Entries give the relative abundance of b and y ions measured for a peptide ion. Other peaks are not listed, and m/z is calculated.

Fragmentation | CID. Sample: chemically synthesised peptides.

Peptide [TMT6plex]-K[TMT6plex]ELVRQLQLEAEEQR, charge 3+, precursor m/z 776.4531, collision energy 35
294.218 1 b_1++
303.178 19 y_2
358.739 6 b_2++
415.281 4 b_3++
432.220 7 y_3
464.815 4 b_4++
542.866 9 b_5++
558.288 2 y_9++
561.263 2 y_4
587.428 10 b_1
606.895 5 b_6++
622.318 34 y_10++
632.300 22 y_5
663.437 23 b_7++
700.368 7 y_11++
716.471 12 b_2
727.466 19 b_8++
749.902 10 y_12++
761.342 16 y_6
784.008 10 b_9++
806.444 11 y_13++
829.555 2 b_3
848.530 49 b_10++
870.966 5 y_14++
874.427 8 y_7
884.048 22 b_11++
928.623 4 b_4
948.570 62 b_12++
1002.485 5 y_8
1013.091 100 b_13++
1077.120 35 b_14++
1115.569 6 y_9
1243.628 6 y_10

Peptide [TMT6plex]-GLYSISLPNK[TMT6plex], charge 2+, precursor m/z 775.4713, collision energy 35
287.192 6 b_1
376.276 12 y_1
400.276 13 b_2
490.319 3 y_2
563.339 17 b_3
587.371 100 y_3
632.379 4 y_9++
650.371 22 b_4
700.456 14 y_4
763.455 16 b_5
787.488 26 y_5
850.487 28 b_6
900.572 9 y_6
963.571 28 b_7
987.604 17 y_7
1150.667 13 y_8
1174.667 3 b_9
1263.751 2 y_9

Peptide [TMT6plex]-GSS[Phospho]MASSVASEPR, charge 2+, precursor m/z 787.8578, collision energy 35
272.172 100 y_2
287.192 8 b_1
329.680 1 y_6++
373.196 2 y_7++
374.224 7 b_2
401.214 8 y_3
416.712 4 y_8++
452.230 2 y_9++
488.246 18 y_4
517.750 5 y_10++
541.222 8 b_3
559.283 40 y_5
601.250 10 y_11++
644.766 6 y_12++
658.352 24 y_6
672.263 16 b_4
743.300 54 b_5
745.384 47 y_7
830.332 5 b_6
832.416 49 y_8
903.453 28 y_9
917.364 6 b_7
1016.432 12 b_8
1034.494 85 y_10
1087.469 20 b_9
1174.501 4 b_10
1201.492 7 y_11
1288.524 4 y_12
1303.544 47 b_11
1400.597 17 b_12

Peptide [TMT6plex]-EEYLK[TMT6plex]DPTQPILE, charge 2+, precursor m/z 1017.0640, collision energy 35
471.281 11 y_4
599.340 1 y_5
618.847 54 b_6++
651.319 2 b_3
700.388 1 y_6
717.898 9 b_8++
764.403 3 b_4
773.440 6 y_11++
781.927 75 b_9++
797.440 15 y_7
830.453 16 b_10++
837.961 2 y_12++
886.995 75 b_11++
912.467 4 y_8
943.537 100 b_12++
1121.661 7 b_5
1236.688 57 b_6
1269.725 3 y_9
1434.788 5 b_8
1545.873 1 y_11
1562.847 17 b_9

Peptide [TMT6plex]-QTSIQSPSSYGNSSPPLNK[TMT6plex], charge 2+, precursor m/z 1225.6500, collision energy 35
358.229 2 b_1
376.276 12 y_1
459.276 7 b_2
490.319 11 y_2
546.308 21 b_3
603.403 5 y_3
659.393 20 b_4
700.456 14 y_4
787.451 44 b_5
797.508 100 y_5
832.428 1 y_14++
874.483 37 b_6
884.540 19 y_6
896.457 2 y_15++
952.999 4 y_16++
971.572 23 y_7
996.515 5 y_17++
1047.039 4 y_18++
1058.568 9 b_8
1085.615 7 y_8
1142.637 25 y_9
1145.600 13 b_9
1305.700 10 y_10
1308.663 14 b_10
1365.685 6 b_11
1392.732 8 y_11
1479.764 16 y_12
1566.760 14 b_13
1576.817 45 y_13
1653.792 54 b_14
1663.849 32 y_14
1750.844 2 b_15
1791.907 10 y_15
1904.992 7 y_16
1960.981 3 b_17
1992.024 3 y_17

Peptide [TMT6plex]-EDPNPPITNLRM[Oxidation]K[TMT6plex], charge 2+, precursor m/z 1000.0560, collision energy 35
359.213 6 b_1
376.276 2 y_1
474.240 70 b_2
657.892 13 y_9++
685.335 16 b_4
714.913 1 y_10++
738.904 1 b_11++
763.440 100 y_11++
782.388 2 b_5
812.422 3 b_12++
820.953 6 y_12++
906.539 2 y_5
1007.587 2 y_6
1093.573 1 b_8
1217.724 2 y_8
1314.776 11 y_9
1320.700 1 b_10
1476.801 1 b_11
1525.872 38 y_11
1640.899 1 y_12

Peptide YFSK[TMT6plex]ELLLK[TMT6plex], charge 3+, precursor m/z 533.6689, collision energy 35
301.726 2 y_3++
311.139 4 b_2
358.268 2 y_4++
376.276 65 y_1
378.218 4 b_4++
398.171 2 b_3
422.789 2 y_5++
442.739 8 b_5++
489.360 100 y_2
499.281 71 b_6++
555.823 73 b_7++
601.418 7 y_6++
602.444 70 y_3
612.365 47 b_8++
644.934 22 y_7++
715.528 8 y_4
755.429 4 b_4
844.570 2 y_5
884.472 4 b_5
997.556 2 b_6